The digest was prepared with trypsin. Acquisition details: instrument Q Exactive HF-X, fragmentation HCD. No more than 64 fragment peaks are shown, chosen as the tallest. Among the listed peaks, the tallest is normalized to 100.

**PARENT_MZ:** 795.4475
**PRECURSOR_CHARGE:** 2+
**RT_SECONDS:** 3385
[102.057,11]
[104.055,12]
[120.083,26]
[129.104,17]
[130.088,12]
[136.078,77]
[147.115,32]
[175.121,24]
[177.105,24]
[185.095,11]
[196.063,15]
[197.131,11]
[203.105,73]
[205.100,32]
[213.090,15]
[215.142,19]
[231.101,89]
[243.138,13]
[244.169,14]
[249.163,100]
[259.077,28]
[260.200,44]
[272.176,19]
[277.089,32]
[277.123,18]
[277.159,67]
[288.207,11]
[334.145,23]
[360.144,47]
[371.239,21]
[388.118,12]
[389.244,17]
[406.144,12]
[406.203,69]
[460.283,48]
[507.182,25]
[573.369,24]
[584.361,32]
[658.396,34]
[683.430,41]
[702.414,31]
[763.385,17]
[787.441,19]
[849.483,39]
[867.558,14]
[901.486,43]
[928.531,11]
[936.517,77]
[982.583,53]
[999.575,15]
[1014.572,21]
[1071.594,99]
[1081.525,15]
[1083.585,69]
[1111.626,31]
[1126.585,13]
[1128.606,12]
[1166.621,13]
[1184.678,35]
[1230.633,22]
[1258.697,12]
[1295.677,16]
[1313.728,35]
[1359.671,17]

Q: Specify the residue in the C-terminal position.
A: R (arginine).

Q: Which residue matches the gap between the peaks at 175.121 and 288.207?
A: They sit 113.086 apart, and that matches leucine or isoleucine (L/I) (residue mass 113.084).

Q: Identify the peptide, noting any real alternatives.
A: YIEIGLNEGAELIR, probability 90%

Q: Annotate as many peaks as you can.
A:
immonium E	102.057
immonium Y	136.078
y1	175.121
a2	249.163
b2	277.159
y2	288.207
b3	406.203
y6	658.396
y7	787.441
y8	901.486
y9	1014.572
y10	1071.594
y11	1184.678
y12	1313.728
Likely co-fragmented peptide: TEEM[Oxidation]FSFEIAELK [z=2] - y1 147.115, b2 231.101, y2 260.200, b3 360.144, y3 389.244, y4 460.283, b4 507.182, y5 573.369, y6 702.414, y7 849.483, y8 936.517, y9 1083.585, y10 1230.633, y11 1359.671